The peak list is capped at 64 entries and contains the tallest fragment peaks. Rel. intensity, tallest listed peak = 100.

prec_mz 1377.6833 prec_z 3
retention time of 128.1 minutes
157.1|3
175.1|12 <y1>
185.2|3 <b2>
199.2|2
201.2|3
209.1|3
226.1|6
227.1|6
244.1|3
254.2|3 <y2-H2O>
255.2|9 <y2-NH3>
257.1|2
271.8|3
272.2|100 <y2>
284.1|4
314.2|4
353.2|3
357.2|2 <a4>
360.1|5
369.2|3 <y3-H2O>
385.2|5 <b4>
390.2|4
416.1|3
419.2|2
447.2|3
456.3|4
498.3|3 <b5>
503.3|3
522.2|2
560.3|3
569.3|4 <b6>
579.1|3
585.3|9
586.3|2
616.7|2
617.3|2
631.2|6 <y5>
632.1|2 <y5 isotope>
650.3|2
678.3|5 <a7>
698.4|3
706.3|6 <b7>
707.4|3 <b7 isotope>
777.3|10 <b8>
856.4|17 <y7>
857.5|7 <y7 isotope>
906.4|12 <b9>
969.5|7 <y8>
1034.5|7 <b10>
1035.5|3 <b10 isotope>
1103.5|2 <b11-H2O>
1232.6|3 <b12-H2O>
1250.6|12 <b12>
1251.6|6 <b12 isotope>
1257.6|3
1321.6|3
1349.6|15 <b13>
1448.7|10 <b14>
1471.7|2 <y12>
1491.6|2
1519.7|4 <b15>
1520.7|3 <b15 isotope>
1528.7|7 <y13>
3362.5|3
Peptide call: AIAELAHAEQSEVVASAYGDQDLSFGPEYIIPKPFDPR 0.98
Chemical formula: C187H280N46O60; Calculated mass: 4130.0273 Da; Precursor error: +0.2 ppm; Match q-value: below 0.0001; Observed mass: 4130.028 Da; Stretches of unproven order: A1-I2, A3-E4, S11-E12, S16-F25, P27-I30, P32-K33, P34-D36

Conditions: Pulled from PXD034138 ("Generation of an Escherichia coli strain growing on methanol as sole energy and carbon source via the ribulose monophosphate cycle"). Source organism: Escherichia coli. The study compares the proteome of an ancestral methanol-dependent Escherichia coli strain (BW25113 ΔfrmA ΔtpiA expressing mdh, hps and phi) grown on methanol plus pyruvate with that of an evolved synthetic methylotroph grown on methanol alone. Five biological replicate cultures per strain were harvested at mid-exponential phase and analysed by label-free proteomics. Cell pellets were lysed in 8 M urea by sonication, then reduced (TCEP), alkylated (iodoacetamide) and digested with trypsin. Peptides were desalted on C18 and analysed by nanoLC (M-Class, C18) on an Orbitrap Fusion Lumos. Experimental condition: material: cells. Cleaved with trypsin. Recorded on Orbitrap Fusion Lumos. Fragments were measured at unit resolution, so match them within 0.5 m/z.